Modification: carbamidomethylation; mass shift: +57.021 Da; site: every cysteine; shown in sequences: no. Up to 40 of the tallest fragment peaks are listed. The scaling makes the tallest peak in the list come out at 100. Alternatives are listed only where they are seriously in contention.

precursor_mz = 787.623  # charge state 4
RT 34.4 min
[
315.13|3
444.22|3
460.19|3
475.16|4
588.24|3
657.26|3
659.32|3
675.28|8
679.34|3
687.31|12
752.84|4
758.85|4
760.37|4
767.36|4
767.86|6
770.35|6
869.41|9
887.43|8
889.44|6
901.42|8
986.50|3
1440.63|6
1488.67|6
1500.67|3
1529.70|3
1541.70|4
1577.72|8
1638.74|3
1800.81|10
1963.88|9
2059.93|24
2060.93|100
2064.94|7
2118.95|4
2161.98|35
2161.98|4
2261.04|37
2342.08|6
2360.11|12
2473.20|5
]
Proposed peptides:
1. TVGADACLVVTPYYNRPSQEGMYQHYK, 0.90
Chemical formula: C139H207N37O43S2; Matched intensity: 64%; Backbone bonds with an ion: 8 of 26; Protein match: 4-hydroxy-tetrahydrodipicolinate synthase (dapA, Q9A900); Order not shown by the fragments: T1-D5, A6-C7, Y14-K27
Fragment ions:
mz,ion
315.13,internal QEG
444.22,b5
460.19,internal DACL
657.26,b7-18
675.28,b7
770.35,b8-18
887.43,b9
986.50,b10
1800.81,y14
1963.88,y15
2060.93,y16
2161.98,y17
2261.04,y18
2342.08,y19-18
2360.11,y19
2473.20,y20

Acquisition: The specimen is from Caulobacter vibrioides NA1000. Conditions of this sample: strain: NA1000; material: whole cells. Proteins were subjected to digestion with trypsin. Recorded on timsTOF Pro.